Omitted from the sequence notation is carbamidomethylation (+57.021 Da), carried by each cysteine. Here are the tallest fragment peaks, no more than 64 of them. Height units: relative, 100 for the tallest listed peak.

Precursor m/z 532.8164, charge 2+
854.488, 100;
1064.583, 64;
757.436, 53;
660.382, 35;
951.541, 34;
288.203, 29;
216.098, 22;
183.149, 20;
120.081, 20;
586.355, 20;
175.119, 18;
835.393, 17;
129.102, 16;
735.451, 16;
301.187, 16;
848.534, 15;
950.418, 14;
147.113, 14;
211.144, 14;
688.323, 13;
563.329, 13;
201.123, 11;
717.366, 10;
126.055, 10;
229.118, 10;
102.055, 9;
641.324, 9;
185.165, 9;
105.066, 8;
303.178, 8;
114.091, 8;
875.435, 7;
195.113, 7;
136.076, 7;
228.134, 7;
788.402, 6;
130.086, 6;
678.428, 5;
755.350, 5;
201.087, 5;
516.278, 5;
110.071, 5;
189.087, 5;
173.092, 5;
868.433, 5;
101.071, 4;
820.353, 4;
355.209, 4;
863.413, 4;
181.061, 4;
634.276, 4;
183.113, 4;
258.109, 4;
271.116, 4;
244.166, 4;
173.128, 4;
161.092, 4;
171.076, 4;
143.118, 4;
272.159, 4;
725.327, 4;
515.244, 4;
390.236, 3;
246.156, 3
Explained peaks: 854.488 (y8) | 757.436 (y7) | 660.382 (y6) | 951.541 (y9) | 183.149 (a2) | 175.119 (y1) | 211.144 (b2) | 563.329 (y5)
Top candidate: LPPPPPPPPR
Match confidence: almost certain, 99%
Precursor error: +0.4 ppm | Intensity explained: 35%

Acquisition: Taxonomy: Nicotiana benthamiana. Experimental condition: material: leaf nuclear fractions and isolated Cajal bodies; extract: fluorescence-activated sorted nuclei and particles, crosslink reversed; method: label-free, Orbitrap Exploris 480, top20 HCD; pooled peak list. Digestion protease: trypsin. The software merged each recognised isotope cluster into one peak at charge 1.